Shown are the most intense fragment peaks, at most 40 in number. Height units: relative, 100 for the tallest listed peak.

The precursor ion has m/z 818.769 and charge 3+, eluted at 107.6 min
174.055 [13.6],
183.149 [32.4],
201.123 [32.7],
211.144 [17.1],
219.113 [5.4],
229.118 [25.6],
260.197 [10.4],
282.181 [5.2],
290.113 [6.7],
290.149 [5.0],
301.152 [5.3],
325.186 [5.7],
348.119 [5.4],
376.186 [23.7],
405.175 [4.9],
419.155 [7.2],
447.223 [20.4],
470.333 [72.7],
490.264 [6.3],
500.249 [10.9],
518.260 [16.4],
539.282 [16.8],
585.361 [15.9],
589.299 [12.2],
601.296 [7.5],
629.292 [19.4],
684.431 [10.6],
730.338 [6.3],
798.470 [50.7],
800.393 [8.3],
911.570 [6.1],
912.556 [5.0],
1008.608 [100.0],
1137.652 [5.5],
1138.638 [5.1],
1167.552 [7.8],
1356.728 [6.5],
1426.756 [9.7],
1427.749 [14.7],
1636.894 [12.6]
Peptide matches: {"DIFAAAQTPIAW[+31.9898]EPINVDPILK": 0.85}
Monoisotopic mass: 2453.2842 Da
Explained intensity: 90%
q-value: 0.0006
Protein match: Isocitrate dehydrogenase [NAD] subunit 2, mitochondrial (SMACR_00855, A0A8S9A8N9)
Location: 69-90
Taxon: Sordaria macrospora
Neutral mass: 2453.285 Da
Stretches of unproven order: D1-I2, Q7-T8, P9-I10, A11-W12, P14-I15, P19-I20, L21-K22
Identified fragments:
1008.608	y9+
470.333	y4+
798.470	y7+
201.123	a2+
183.149	int(PI-CO)
229.118	b2+
376.186	b3+
447.223	b4+
629.292	int(PIAW[+31.9898]E)
211.144	int(PI)
539.282	int(PINVD)
518.260	b5+
585.361	y5+
1427.749	y12+ 13C
1636.894	y14+
589.299	b6+
500.249	b5-H2O+
684.431	y6+
260.197	y2+
1426.756	y12+
800.393	b8-H2O+
419.155	int(AW[+31.9898]E)
290.113	int(AW[+31.9898])
490.264	a5+
325.186	int(PIN)
1137.652	y10+
219.113	int(FA)
348.119	int(W[+31.9898]E)
301.152	int(AQT)
282.181	int(PIA)
290.149	int(FAA)

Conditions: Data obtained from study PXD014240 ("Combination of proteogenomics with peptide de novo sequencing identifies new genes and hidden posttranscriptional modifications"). Organism: Sordaria macrospora. Sample details: strain: R19027 (wild type); genotype: wild type; genome: PRJNA391581; material: mycelium; time: 7 days; medium: BMM liquid medium; method: trypsin digestion, pH 8. The protease here was trypsin.